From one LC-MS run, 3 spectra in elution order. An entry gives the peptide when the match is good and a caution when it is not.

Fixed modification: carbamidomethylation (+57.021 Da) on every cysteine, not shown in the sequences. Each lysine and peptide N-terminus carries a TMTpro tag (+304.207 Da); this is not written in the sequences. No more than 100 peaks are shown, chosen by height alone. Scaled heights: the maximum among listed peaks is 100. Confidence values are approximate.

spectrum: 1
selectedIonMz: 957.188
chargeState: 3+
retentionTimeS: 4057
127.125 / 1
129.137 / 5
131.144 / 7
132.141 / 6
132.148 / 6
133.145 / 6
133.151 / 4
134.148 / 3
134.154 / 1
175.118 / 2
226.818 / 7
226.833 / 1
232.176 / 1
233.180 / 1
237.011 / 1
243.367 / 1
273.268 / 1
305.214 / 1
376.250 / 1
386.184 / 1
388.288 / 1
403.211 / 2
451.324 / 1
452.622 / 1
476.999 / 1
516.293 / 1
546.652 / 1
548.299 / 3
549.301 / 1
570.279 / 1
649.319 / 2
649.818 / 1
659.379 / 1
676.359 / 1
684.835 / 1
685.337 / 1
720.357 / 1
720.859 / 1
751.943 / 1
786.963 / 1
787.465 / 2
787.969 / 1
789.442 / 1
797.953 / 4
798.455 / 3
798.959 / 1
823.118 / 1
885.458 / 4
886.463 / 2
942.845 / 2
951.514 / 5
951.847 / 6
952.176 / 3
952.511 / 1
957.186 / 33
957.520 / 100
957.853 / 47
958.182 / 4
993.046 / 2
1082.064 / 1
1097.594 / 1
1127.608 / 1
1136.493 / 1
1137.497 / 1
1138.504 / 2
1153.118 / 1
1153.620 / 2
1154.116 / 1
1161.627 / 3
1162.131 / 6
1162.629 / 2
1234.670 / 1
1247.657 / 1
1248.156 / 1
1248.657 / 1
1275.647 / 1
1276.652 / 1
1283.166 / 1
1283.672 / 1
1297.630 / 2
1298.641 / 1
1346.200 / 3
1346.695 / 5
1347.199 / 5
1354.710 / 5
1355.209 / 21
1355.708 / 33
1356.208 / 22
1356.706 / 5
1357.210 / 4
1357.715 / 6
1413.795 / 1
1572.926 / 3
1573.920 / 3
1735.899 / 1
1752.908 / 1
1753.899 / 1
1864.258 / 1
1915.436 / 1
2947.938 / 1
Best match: AGDQIQSGVDAAIKPGNTLPMR with a sodium ion in place of a proton (+21.982 Da) (unlocalised) (weak, 40%)
Fragment annotation: reporter = 127.13, reporter = 129.14, reporter = 131.14, reporter = 132.14, reporter = 132.15, reporter = 133.15, reporter = 133.15, reporter = 134.15, reporter = 134.15, y1+ = 175.12, tag ion = 305.21, b1+ = 376.25, y3-NH3+ = 386.18, y3+ = 403.21, y4+ = 516.29, b3+ = 548.30, b3+ 13C = 549.30, y9++ = 659.38, b4+ = 676.36, y12++ = 786.96, y12++ 13C = 787.47, y12++ 13C2 = 787.97, b5+ = 789.44, y8+ = 885.46, y8+ 13C = 886.46, parent-NH3+++ = 951.51, parent-NH3+++ 13C = 951.85, parent-NH3+++ 13C2 = 952.18, parent-NH3+++ 13C3 = 952.51, parent+++ = 957.19, parent+++ 13C = 957.52, parent+++ 13C2 = 957.85, parent+++ 13C3 = 958.18, b14++ = 993.05, y18++ = 1097.59, y19-NH3++ = 1153.12, y19-NH3++ 13C = 1153.62, y19-NH3++ 13C2 = 1154.12, y19++ = 1161.63, y19++ 13C = 1162.13, y19++ 13C2 = 1162.63, y21++ = 1247.66, y21++ 13C = 1248.16, y21++ 13C2 = 1248.66, b10+ = 1297.63, b10+ 13C = 1298.64, y12+ = 1572.93, y12+ 13C = 1573.92

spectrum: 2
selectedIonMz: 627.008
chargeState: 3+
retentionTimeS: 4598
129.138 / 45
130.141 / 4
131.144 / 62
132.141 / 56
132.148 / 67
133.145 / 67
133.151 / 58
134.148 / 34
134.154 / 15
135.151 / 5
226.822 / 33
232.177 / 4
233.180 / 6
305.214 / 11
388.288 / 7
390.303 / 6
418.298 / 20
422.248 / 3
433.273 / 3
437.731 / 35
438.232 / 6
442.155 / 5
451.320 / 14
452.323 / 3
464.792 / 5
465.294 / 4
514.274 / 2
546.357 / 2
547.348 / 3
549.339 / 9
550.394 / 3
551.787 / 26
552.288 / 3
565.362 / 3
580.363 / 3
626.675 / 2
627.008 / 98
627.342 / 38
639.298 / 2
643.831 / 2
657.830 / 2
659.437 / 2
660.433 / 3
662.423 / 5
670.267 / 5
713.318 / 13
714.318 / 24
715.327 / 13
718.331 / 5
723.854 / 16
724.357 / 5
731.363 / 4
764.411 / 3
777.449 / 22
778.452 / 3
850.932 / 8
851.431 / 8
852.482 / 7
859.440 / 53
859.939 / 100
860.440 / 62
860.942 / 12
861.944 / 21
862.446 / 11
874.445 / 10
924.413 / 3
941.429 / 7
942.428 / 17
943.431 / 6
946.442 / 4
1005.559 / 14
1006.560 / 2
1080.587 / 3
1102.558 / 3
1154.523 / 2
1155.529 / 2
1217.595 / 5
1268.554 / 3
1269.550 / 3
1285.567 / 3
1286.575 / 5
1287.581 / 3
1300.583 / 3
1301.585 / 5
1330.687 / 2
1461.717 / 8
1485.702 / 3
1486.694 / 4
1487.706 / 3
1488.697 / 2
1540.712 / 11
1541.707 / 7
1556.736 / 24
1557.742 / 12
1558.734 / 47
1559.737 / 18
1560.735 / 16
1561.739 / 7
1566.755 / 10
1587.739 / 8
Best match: IMIDLDGTENK with a sodium ion in place of a proton (+21.982 Da) (unlocalised) (strong, 90%)
Fragment annotation: reporter = 129.14, reporter = 130.14, reporter = 131.14, reporter = 132.14, reporter = 132.15, reporter = 133.15, reporter = 133.15, reporter = 134.15, reporter = 134.15, reporter = 135.15, tag ion = 305.21, a1+ = 390.30, b1+ = 418.30, y5++ = 437.73, y5++ 13C = 438.23, y1+ = 451.32, y1+ 13C = 452.32, y2-H2O+ = 547.35, b2+ = 549.34, y7++ = 551.79, y7++ 13C = 552.29, y2+ = 565.36, parent+++ = 627.01, parent+++ 13C = 627.34, b3+ = 662.42, y10++ = 731.36, b4+ = 777.45, b4+ 13C = 778.45, b6+ = 1005.56, b6+ 13C = 1006.56, y7+ = 1102.56, y8+ = 1217.60, y9+ = 1330.69, y10+ = 1461.72

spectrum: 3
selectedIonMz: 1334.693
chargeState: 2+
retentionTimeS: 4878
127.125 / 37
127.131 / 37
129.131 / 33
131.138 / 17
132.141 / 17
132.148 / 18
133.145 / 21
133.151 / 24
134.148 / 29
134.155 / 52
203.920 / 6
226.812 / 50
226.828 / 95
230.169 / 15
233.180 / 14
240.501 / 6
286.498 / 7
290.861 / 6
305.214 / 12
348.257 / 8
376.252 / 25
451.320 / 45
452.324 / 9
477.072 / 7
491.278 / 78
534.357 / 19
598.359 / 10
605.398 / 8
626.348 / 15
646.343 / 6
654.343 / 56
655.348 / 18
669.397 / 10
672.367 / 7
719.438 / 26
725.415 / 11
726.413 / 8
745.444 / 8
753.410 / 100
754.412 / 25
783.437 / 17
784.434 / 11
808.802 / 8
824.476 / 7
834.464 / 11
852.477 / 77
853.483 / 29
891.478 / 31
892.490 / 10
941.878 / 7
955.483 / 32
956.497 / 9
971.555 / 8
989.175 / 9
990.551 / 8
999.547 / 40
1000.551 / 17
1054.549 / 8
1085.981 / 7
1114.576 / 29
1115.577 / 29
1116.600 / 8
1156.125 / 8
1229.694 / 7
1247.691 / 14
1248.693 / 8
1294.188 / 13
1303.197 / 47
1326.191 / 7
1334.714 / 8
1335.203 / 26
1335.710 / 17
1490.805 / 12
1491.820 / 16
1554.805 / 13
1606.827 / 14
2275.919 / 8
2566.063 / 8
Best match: ADYVVFN(+0.98)GSVGSLVGDNAM(+15.99)K (strong, 90%)
Bonds covered: 13 of 19 | Organism: Bdellovibrio bacteriovorus | Order taken from the database: G8-L13, G15-D16
Fragment annotation: reporter = 127.13, reporter = 127.13, reporter = 129.13, reporter = 131.14, reporter = 132.14, reporter = 132.15, reporter = 133.15, reporter = 133.15, reporter = 134.15, reporter = 134.16, tag ion = 305.21, a1+ = 348.26, b1+ = 376.25, y1+ = 451.32, y1+ 13C = 452.32, b2+ = 491.28, y2-CH4SO+ = 534.36, y2+ = 598.36, y3-CH4SO+ = 605.40, a3+ = 626.35, b3+ = 654.34, b3+ 13C = 655.35, y3+ = 669.40, y4-CH4SO+ = 719.44, a4+ = 725.42, a4+ 13C = 726.41, b4+ = 753.41, b4+ 13C = 754.41, y4+ = 783.44, y4+ 13C = 784.43, b5-H2O+ = 834.46, b5+ = 852.48, b5+ 13C = 853.48, y6+ = 955.48, a6+ = 971.56, y7-CH4SO+ = 990.55, b6+ = 999.55, b6+ 13C = 1000.55, y7+ = 1054.55, b7+ = 1114.58, b7+ 13C = 1115.58, y10-CH4SO+ = 1247.69, y10-CH4SO+ 13C = 1248.69, parent-NH3++ = 1326.19, y13-CH4SO+ = 1490.81, y13-CH4SO+ 13C = 1491.82, y13+ = 1554.81

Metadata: The digest was prepared with trypsin. For these measurements the instrument was Orbitrap Fusion Lumos.